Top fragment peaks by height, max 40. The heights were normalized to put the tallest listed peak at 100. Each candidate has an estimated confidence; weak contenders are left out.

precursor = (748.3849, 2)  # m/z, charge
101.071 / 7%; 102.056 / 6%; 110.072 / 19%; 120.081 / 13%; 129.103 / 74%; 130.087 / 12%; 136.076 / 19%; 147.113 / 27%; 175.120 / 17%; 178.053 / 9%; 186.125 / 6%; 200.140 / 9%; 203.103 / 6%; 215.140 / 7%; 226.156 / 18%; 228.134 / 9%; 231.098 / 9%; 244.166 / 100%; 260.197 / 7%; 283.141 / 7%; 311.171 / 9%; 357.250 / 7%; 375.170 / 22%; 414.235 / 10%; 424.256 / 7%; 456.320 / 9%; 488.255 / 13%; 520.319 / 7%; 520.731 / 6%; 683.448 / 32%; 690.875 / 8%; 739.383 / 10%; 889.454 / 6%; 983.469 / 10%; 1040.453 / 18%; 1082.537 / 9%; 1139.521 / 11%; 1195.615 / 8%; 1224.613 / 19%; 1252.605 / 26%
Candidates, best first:
* DGKLVSESSDVLPK, carrying a sodium ion in place of a proton (+21.982 Da) at an undetermined site | highly likely
Neutral mass: 1494.755 Da
Ions assigned:
244.166  y2
129.103  y1-H2O
147.113  y1
1252.605  b12
1224.613  a12
1040.453  b10
226.156  y2-H2O
130.087  y1-NH3
1139.521  b11
739.383  precursor-H2O^2+
414.235  b4
983.469  y9
1082.537  y10
456.320  y4
1195.615  y11
690.875  y13^2+
283.141  b3-H2O
357.250  y3
186.125  GK internal
520.731  b10^2+

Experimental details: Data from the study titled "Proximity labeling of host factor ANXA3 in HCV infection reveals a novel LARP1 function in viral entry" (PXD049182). Sample conditions: organism: Homo sapiens; hepatitis C virus; strain: Huh7.5; material: cell lysate streptavidin pull-down; extract: biotinylated proteins, streptavidin enrichment, in-gel trypsin digest. Enzyme: trypsin. Peptides were fragmented with HCD and the spectra were recorded on Q Exactive.